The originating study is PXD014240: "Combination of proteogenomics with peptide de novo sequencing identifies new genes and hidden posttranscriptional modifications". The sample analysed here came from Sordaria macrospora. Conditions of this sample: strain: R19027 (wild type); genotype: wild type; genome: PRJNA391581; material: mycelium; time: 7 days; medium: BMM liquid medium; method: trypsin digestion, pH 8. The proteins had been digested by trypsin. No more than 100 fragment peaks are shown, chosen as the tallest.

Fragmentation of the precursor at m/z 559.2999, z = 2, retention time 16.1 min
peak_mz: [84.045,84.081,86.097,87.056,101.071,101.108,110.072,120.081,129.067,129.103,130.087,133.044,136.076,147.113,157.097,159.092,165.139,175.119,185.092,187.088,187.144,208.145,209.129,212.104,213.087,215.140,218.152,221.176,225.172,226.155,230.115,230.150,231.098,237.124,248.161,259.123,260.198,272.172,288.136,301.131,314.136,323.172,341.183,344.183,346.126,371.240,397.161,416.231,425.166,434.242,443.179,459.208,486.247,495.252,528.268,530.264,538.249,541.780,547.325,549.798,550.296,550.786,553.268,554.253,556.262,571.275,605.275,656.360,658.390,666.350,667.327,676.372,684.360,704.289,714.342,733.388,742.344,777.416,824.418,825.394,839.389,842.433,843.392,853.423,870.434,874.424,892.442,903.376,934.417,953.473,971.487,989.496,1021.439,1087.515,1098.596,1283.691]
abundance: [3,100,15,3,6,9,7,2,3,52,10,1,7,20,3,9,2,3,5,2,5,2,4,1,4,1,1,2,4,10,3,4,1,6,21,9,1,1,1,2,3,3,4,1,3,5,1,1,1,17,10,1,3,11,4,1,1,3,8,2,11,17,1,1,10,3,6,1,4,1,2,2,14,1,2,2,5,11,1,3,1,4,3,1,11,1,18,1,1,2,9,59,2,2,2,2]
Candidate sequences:
1) KPDTEIWTK (0.99)
Calculated mass: 1116.5815 Da
Intensity explained: 79%
Bonds covered: 8 of 8
Protein: CENP-V/GFA domain-containing protein (SMACR_06573, A0A8S8ZSD7)
Organism: Sordaria macrospora
Observed mass: 1116.585 Da
Explained peaks:
immonium E-H2O: 84.045
immonium K-NH3: 84.081
immonium L/I: 86.097
a1: 101.108
y1-H2O: 129.103
y1-NH3: 130.087
y1: 147.113
immonium W: 159.092
int PD-CO: 185.092
b2-H2O: 208.145
b2-NH3: 209.129
int PD: 213.087
b2: 226.155
y2-H2O: 230.150
int TE: 231.098
y2: 248.161
int WT: 288.136
int PDT: 314.136
b3-H2O: 323.172
b3: 341.183
int TEI: 344.183
int DTE: 346.126
y3-H2O: 416.231
y3: 434.242
int PDTE: 443.179
int DTEI: 459.208
b8^2: 486.247
y8^2: 495.252
int TEIW: 530.264
y4: 547.325
p-H2O^2: 550.296
p-NH3^2: 550.786
b5-H2O: 553.268
b5-NH3: 554.253
int PDTEI: 556.262
b5: 571.275
a6: 656.360
b6-H2O: 666.350
b6-NH3: 667.327
y5: 676.372
b6: 684.360
int PDTEIW: 742.344
y6: 777.416
b7: 870.434
y7: 892.442
b8-H2O: 953.473
b8: 971.487
y8: 989.496